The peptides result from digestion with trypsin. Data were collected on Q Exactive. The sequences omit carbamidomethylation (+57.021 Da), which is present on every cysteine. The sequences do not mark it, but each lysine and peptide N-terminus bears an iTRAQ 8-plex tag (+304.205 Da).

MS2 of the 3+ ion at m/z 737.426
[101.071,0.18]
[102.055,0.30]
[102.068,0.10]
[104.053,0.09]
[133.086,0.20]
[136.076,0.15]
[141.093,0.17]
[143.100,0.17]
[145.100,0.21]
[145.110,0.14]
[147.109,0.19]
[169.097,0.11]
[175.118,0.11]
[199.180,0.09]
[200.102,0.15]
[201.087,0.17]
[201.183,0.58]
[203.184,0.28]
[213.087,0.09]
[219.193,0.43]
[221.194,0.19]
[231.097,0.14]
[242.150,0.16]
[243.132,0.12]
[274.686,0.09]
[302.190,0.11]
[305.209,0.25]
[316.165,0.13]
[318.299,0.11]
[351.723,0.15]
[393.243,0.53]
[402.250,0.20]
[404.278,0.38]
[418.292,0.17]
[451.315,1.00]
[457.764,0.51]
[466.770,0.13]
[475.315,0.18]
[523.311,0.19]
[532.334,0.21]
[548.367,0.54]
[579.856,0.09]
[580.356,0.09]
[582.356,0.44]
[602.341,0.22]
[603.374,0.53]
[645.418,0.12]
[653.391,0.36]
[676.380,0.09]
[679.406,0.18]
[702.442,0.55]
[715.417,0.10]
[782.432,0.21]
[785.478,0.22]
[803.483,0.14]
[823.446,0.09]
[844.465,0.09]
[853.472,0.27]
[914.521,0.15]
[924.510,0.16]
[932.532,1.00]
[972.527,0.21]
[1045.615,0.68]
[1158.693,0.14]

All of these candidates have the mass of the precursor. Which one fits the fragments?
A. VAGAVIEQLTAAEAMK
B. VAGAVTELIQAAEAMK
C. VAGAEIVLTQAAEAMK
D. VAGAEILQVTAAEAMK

The answer is B.

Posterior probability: 0.99
Peak identities:
101.071: imm. Q
102.055: imm. E
104.053: imm. M
200.102: int QA
201.087: int AE
213.087: int TE-H2O
231.097: int TE
242.150: int IQ
243.132: int EL
305.209: tag ion
404.278: b1
451.315: y1
475.315: b2
532.334: b3
582.356: y2
603.374: b4
653.391: y3
702.442: b5
782.432: y4
785.478: b6-H2O
803.483: b6
853.472: y5
914.521: b7-H2O
924.510: y6
932.532: b7
1045.615: b8
1158.693: b9